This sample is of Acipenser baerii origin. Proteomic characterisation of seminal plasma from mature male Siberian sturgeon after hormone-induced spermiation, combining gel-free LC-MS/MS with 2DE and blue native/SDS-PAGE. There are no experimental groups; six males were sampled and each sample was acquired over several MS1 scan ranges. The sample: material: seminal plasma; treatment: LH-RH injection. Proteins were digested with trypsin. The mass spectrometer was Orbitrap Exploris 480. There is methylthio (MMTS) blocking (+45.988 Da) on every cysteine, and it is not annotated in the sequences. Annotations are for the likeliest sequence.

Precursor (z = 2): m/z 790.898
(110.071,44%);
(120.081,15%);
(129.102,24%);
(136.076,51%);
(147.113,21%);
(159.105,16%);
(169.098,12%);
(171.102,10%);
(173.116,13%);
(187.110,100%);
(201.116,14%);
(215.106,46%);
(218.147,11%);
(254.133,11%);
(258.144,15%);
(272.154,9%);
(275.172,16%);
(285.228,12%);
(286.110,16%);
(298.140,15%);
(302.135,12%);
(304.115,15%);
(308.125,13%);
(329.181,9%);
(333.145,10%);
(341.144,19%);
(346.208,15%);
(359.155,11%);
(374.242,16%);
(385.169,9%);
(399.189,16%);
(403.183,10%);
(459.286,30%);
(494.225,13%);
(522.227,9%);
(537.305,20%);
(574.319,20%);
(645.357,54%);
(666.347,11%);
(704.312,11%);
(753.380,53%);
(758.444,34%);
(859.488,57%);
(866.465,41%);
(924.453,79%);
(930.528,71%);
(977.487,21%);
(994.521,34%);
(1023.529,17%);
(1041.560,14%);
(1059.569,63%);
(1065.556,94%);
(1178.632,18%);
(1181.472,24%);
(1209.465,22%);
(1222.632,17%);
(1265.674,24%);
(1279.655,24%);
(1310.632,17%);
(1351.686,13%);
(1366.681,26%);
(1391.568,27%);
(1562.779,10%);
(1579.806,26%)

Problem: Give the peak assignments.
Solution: 187.110 [a2]; 930.528 [y9]; 1059.569 [y10]; 859.488 [y8]; 645.357 [y6]; 136.076 [immonium Y]; 215.106 [b2]; 758.444 [y7]; 459.286 [y4]; 1366.681 [y13]; 129.102 [y1-H2O]; 1279.655 [y12]; 147.113 [y1]; 574.319 [y5]; 341.144 [b4-H2O]; 1222.632 [y11]; 346.208 [y3]; 1041.560 [y10-H2O]; 308.125 [internal SGY]; 494.225 [a5]; 302.135 [b3]; 218.147 [y2]; 359.155 [b4]; 329.181 [y3-NH3]; 522.227 [b5]

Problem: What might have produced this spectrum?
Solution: DVSGYEATIADLQAK [firm, 99%]
Likely interfering peptide: VSESLAQLSEYVQK (2+, m/z 790.90): 275.172 [y2]; 374.242 [y3]; 403.183 [b4]; 537.305 [y4]; 666.347 [y5]; 753.380 [y6]; 866.465 [y7]; 994.521 [y8]; 1065.556 [y9]; 1265.674 [y11]